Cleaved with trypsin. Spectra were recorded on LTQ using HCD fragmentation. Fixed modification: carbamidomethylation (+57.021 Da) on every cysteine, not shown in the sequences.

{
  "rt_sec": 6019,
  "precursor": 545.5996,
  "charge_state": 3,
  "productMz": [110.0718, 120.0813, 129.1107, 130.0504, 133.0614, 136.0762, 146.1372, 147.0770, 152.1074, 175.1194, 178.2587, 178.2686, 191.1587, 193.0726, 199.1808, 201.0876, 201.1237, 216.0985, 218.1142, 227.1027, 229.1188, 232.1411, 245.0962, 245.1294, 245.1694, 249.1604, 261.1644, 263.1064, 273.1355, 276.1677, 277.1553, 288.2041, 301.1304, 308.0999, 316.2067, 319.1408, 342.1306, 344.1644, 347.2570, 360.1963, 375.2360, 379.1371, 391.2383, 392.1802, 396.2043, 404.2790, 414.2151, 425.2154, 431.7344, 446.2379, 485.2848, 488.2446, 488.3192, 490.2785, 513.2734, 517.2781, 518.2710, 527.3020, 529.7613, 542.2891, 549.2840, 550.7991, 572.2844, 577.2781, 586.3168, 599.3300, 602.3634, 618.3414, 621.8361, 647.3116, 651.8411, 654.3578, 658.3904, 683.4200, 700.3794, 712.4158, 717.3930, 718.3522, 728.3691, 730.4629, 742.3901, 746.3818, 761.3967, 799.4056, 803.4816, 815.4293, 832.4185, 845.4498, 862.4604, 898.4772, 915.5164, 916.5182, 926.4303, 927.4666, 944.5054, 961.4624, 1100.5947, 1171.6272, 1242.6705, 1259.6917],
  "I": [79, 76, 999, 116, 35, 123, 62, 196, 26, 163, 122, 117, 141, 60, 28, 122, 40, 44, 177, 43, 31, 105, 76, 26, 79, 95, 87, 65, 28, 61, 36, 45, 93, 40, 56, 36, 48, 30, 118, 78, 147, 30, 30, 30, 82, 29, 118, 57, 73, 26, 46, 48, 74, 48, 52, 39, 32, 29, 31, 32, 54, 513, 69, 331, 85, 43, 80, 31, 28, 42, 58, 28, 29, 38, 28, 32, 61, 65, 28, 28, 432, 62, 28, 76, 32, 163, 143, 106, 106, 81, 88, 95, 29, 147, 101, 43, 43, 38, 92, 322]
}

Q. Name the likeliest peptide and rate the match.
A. HYLYPEDDNLSLR (prob. 99%)

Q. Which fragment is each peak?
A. y1 = 175.12, y2 = 288.20, y3 = 375.24, y4 = 488.32, y5 = 602.36, y6 = 717.39, y7 = 832.42, y8 = 961.46, y9^2 = 529.76, b2 = 301.13, b3 = 414.22, b4 = 577.28, b3-H2O = 396.20, a2 = 273.14, a4 = 549.28, imm. H = 110.07, imm. Y = 136.08

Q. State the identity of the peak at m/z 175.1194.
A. The m/z 175.1194 peak is y1, meaning the last residue (R), charge 1+.

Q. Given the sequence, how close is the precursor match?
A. Calc. m/z 545.5985, error +2.0 ppm.